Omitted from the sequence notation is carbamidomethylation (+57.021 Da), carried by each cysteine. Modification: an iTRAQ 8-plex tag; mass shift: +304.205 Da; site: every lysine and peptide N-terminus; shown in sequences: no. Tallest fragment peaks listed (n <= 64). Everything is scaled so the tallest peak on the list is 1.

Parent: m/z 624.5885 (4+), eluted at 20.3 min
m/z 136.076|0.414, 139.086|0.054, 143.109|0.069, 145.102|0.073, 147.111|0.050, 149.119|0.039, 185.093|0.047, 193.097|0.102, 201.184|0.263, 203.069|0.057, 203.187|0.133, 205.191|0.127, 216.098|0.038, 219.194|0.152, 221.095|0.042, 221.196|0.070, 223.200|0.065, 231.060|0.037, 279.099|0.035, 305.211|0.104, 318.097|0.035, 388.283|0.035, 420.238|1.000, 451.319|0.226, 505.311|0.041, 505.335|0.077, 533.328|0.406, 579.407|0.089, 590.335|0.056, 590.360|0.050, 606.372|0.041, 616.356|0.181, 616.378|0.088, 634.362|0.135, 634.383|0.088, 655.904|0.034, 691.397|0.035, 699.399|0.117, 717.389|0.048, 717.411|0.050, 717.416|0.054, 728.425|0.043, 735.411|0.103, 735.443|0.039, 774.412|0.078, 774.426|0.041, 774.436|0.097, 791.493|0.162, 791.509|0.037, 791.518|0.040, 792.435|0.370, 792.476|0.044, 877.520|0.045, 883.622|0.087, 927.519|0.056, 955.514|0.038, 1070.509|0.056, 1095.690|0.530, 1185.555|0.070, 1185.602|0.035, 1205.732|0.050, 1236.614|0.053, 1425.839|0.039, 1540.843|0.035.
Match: DLTTGYDDSQPDKK
Chance of being right: 99%
Other candidates: n/a
PTMs: only the fixed ones
Formula: C87[13C]21H175N26[15N]3O37
Theoretical neutral mass: 2494.3319 Da
Matched intensity: 60%
Bonds covered: 11 of 13
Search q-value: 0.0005
Protein: Phosphoglucomutase 2 (PGM2, A0ABI7YVM4)
Residues: 520-533
Protein's organism: Felis catus
Measured neutral mass: 2494.325 Da
Order taken from the database: S9-Q10, P11-D12
Peak labels:
m/z 136.076|0.414 Y immonium, 139.086|0.054 ?, 143.109|0.069 ?, 145.102|0.073 ?, 147.111|0.050 ?, 149.119|0.039 ?, 185.093|0.047 ?, 193.097|0.102 ?, 201.184|0.263 ?, 203.069|0.057 ?, 203.187|0.133 ?, 205.191|0.127 ?, 216.098|0.038 SQ internal, 219.194|0.152 ?, 221.095|0.042 ?, 221.196|0.070 ?, 223.200|0.065 ?, 231.060|0.037 DD internal, 279.099|0.035 YD internal, 305.211|0.104 cleaved tag, 318.097|0.035 ?, 388.283|0.035 ?, 420.238|1.000 b1+, 451.319|0.226 y1+, 505.311|0.041 ?, 505.335|0.077 a2+, 533.328|0.406 b2+, 579.407|0.089 ?, 590.335|0.056 ?, 590.360|0.050 ?, 606.372|0.041 a3+, 616.356|0.181 b3-H2O+, 616.378|0.088 ?, 634.362|0.135 b3+, 634.383|0.088 ?, 655.904|0.034 y6++, 691.397|0.035 ?, 699.399|0.117 ?, 717.389|0.048 ?, 717.411|0.050 b4-H2O+, 717.416|0.054 ?, 728.425|0.043 ?, 735.411|0.103 b4+, 735.443|0.039 ?, 774.412|0.078 ?, 774.426|0.041 b5-H2O+, 774.436|0.097 ?, 791.493|0.162 ?, 791.509|0.037 ?, 791.518|0.040 ?, 792.435|0.370 b5+, 792.476|0.044 ?, 877.520|0.045 ?, 883.622|0.087 y2+, 927.519|0.056 ?, 955.514|0.038 b6+, 1070.509|0.056 b7+, 1095.690|0.530 y4+, 1185.555|0.070 b8+, 1185.602|0.035 ?, 1205.732|0.050 y5-H2O+, 1236.614|0.053 ?, 1425.839|0.039 y7+, 1540.843|0.035 y8+.

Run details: Species: Felis catus. Sample conditions: time: 7 days post-infection. The sample was digested using trypsin. The measurements were made on TripleTOF 5600.